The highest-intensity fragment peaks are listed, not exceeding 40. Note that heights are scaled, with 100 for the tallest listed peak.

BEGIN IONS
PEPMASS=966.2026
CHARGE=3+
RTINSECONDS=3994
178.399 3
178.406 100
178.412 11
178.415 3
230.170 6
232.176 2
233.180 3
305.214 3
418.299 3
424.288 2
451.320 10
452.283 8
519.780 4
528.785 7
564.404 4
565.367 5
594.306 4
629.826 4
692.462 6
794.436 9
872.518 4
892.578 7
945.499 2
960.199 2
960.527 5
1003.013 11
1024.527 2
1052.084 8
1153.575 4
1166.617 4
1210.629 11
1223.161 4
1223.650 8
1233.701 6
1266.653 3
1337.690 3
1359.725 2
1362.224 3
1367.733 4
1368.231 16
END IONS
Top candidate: [+304.2071]-FLNDTEELAVARPEDTVGALK[+304.2071] (confident)
Theoretical neutral mass: 2895.5839 Da
Precursor error: +0.7 ppm
Matched intensity: 39%
Source protein: Transmembrane and ubiquitin-like domain-containing protein 2 (TMUB2, Q71RG4)
Taxon: Homo sapiens
Precursor neutral mass: 2895.586 Da
Explained peaks: 305.214: cleaved tag; 424.288: a1+; 451.320: y1+; 452.283: b1+; 564.404: y2+; 565.367: b2+; 692.462: y4+; 794.436: b4+; 872.518: y14++; 892.578: y6+; 945.499: b14++; 960.199: p-H2O+++; 960.527: p-NH3+++; 1003.013: b15++; 1024.527: b6+; 1052.084: y17++; 1153.575: b7+; 1166.617: y19++; 1223.161: y20++; 1223.650: b20++; 1233.701: y9+; 1266.653: b8+; 1337.690: b9+

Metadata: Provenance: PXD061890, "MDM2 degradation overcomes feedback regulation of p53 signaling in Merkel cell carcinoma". Taxonomy: Homo sapiens. The protease here was trypsin. MS instrument: Orbitrap Fusion Lumos | fragmentation: HCD.